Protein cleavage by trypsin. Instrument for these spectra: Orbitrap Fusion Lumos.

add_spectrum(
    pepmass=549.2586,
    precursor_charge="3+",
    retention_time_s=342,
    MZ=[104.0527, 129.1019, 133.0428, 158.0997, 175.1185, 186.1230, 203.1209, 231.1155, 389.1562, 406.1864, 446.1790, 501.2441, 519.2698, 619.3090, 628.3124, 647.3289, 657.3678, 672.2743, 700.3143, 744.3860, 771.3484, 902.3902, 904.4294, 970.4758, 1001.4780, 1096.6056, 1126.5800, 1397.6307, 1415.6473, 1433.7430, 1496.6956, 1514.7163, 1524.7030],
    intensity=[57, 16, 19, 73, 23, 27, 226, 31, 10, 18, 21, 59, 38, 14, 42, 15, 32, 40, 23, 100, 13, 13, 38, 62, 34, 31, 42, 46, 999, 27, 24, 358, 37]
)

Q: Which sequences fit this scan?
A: MVC(cam)ERPEPQLC(cam)AR - confident, 99%

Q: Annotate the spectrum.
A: M immonium (104.0527) | C(cam) immonium (133.0428) | y1 (175.1185) | a2 (203.1209) | b2 (231.1155) | y3-17 (389.1562) | y3 (406.1864) | internal-C(cam)ER (446.1790) | y4 (519.2698) | y10-18^2 (619.3090) | y10^2 (628.3124) | y5 (647.3289) | y6 (744.3860) | b7 (902.3902) | y8 (970.4758) | y9 (1126.5800) | y11-18 (1397.6307) | y11 (1415.6473) | y12-18 (1496.6956) | y12 (1514.7163)